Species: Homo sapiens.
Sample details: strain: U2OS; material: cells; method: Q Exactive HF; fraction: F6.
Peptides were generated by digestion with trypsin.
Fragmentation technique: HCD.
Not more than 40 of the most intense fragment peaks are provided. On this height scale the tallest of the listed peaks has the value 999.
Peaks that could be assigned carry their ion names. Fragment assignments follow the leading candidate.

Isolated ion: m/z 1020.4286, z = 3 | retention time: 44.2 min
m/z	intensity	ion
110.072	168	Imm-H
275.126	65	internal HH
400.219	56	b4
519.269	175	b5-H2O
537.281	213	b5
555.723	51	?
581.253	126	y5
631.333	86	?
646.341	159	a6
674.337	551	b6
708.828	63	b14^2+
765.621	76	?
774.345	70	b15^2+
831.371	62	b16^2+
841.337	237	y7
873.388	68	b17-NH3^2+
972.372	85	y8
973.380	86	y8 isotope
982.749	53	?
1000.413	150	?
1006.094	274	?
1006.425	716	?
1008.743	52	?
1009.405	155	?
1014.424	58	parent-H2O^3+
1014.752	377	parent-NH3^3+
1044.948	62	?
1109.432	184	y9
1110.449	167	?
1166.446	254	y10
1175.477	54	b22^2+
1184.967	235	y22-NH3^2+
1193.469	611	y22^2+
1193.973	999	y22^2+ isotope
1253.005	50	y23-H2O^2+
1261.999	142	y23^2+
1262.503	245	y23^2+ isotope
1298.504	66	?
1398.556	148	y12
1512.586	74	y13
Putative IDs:
1. [+43.0058]-AALTHHPAAMSNGNMNTMGHMMEMMGSR (good, 90%)
Modifications: carbamylation on the N-terminus
Elemental formula: C120H195N41O39S7
Precursor mass error: +1.9 ppm
Bonds covered: 12 of 27
From protein: Cyclic AMP-responsive element-binding protein 5 (CREB5, Q02930)
Protein positions: 238-265
Residues the ladder does not order: A1-T4, P7-N14, T17-M18, M24-R28